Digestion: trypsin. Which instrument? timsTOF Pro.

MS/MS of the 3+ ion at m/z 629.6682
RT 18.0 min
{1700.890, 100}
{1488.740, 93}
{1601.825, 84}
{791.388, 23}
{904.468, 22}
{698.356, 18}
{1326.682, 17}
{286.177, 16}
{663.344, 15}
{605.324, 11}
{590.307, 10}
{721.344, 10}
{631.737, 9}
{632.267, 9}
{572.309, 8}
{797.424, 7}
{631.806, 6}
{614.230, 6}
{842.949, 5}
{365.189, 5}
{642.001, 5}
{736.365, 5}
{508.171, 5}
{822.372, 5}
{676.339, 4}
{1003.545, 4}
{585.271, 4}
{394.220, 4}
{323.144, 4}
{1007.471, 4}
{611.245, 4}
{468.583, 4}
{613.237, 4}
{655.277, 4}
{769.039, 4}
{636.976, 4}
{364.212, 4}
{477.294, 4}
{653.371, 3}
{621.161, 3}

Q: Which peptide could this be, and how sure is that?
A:
  SVVLYGQHVLGEELTSR (almost certain)

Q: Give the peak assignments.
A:
1700.890 y15
1488.740 y13
1601.825 y14
791.388 y7
904.468 y8
286.177 b3
663.344 y12^2
605.324 y5
736.365 y13-17^2
1003.545 y9
323.144 internal GQH